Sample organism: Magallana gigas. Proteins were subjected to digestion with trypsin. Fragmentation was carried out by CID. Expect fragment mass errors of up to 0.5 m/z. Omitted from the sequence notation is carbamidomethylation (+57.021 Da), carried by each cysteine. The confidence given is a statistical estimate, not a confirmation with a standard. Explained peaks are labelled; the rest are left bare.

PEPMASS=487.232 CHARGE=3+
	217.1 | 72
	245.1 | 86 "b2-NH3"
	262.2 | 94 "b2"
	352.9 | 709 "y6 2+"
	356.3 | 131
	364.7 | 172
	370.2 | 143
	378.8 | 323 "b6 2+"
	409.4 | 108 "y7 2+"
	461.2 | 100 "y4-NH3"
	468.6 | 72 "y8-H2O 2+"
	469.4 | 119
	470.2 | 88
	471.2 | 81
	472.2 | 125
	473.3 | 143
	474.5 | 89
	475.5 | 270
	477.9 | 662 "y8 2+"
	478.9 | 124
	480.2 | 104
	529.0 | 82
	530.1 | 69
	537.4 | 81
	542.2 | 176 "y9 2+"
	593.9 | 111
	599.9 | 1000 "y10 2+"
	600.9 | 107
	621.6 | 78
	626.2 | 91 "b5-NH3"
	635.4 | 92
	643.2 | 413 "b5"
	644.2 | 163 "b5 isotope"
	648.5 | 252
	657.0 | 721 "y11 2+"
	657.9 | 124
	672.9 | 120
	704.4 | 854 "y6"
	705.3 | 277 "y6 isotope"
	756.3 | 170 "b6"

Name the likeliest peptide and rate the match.
FNDEHIPESPFK
Reliability: 99%

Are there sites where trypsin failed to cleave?
None present.

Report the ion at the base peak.
m/z: 599.9 | Ion: y10 2+ | Description: the last 10 residues (DEHIPESPFK), charge 2+

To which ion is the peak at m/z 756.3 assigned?
The ion observed at m/z 756.3 is b6. It represents the first 6 residues (FNDEHI), charge 1+.

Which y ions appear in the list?
y6, y7, y8, y9, y10 and y11.